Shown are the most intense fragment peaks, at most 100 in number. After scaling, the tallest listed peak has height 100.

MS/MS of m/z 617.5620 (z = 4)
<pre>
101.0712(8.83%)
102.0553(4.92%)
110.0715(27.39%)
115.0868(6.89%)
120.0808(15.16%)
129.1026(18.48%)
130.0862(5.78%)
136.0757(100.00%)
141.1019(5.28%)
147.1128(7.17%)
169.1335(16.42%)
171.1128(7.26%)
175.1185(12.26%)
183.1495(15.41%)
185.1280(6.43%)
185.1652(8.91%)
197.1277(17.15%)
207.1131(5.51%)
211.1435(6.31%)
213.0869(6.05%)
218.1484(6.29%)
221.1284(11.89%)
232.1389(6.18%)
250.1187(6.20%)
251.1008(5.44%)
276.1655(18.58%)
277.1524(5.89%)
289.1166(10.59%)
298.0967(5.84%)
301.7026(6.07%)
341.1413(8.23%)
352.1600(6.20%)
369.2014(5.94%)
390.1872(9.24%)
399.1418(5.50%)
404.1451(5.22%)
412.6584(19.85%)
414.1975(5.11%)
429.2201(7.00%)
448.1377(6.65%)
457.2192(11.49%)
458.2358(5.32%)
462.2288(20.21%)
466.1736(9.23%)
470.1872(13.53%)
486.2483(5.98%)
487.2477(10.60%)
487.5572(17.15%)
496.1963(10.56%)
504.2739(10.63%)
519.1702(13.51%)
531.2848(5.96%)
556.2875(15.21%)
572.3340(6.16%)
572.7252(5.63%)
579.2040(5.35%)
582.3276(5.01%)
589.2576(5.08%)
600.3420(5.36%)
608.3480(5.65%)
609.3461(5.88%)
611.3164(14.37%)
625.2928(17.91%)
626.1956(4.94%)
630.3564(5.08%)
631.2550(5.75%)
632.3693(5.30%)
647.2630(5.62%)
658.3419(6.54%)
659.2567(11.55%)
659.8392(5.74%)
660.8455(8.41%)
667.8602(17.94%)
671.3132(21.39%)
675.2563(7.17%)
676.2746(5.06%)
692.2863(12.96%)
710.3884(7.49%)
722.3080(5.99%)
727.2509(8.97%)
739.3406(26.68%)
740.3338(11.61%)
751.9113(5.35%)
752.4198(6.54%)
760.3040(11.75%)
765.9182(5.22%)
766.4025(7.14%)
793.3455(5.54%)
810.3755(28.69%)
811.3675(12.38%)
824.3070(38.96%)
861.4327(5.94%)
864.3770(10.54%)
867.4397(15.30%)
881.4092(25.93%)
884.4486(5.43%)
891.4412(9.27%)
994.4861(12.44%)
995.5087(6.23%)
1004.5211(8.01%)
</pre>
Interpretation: TFAHVDPVKEPIPVIPTC[Carbamidomethyl]HYM[Oxidation]
Assignment confidence: 95%
Other candidates: none in contention
Modifications: carbamidomethylation on C18 and oxidation on M21
Molecular formula: C113H171N27O31S2
Precursor mass error: +4.6 ppm
Explained intensity: 35%
Order not shown by the fragments: T1-H4, P7-V8, K9-P11, P13-V14, T17-C18, H19-M21
Peaks accounted for:
102.0553 → E immonium
110.0715 → H immonium
120.0808 → F immonium
136.0757 → Y immonium
221.1284 → a_2
352.1600 → internal HVD
399.1418 → internal TC[Carbamidomethyl]H
412.6584 → y_6²⁺
457.2192 → b_4
466.1736 → y_3
496.1963 → internal PTC[Carbamidomethyl]H
556.2875 → b_5
611.3164 → b_11²⁺
659.2567 → internal PTC[Carbamidomethyl]HY
667.8602 → b_12²⁺
671.3132 → b_6
727.2509 → y_5
760.3040 → y_6-CH4SO
765.9182 → b_14²⁺
824.3070 → y_6
867.4397 → b_8

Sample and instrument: The digest was prepared with trypsin. How were the spectra acquired? On Q Exactive HF, using HCD.